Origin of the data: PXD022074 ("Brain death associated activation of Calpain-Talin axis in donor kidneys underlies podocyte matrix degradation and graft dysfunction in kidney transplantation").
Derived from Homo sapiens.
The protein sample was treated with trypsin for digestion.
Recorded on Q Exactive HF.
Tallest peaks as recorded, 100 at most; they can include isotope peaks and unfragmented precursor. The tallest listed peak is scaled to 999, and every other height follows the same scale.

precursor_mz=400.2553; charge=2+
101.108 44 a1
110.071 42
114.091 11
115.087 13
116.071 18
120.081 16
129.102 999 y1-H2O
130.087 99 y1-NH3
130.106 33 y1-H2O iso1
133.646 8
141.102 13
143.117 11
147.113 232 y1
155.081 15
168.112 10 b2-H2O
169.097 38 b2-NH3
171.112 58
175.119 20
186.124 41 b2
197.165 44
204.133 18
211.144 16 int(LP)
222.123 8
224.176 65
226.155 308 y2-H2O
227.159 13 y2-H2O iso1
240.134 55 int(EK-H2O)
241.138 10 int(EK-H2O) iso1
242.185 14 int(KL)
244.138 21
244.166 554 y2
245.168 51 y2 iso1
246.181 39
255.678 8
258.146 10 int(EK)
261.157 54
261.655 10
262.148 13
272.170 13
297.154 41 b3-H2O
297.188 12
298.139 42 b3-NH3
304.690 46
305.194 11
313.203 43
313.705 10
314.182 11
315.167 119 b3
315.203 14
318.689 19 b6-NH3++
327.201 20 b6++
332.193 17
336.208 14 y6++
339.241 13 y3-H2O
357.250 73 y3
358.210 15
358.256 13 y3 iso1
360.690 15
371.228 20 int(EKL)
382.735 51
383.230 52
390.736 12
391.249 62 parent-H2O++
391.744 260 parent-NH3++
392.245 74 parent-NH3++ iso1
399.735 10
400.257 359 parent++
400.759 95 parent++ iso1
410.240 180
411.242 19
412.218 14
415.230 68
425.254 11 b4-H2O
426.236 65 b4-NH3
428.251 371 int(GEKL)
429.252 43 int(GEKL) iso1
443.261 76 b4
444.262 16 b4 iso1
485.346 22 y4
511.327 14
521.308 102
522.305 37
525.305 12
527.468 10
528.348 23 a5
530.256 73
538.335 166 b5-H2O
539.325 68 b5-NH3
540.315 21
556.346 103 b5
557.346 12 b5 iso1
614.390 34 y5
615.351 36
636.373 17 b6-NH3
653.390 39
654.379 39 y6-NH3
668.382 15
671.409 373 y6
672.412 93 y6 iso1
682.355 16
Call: KGEKLPK [confident, 99%]
Mods: none | Calculated mass: 798.4963 Da | Share of listed intensity explained: 78% | Protein: High mobility group nucleosome-binding domain-containing protein 4 (HMGN4, O00479) | Position in protein: 48-54 | Protein's organism: Homo sapiens | Neutral mass: 798.496 Da | Residues whose order the peaks leave open: none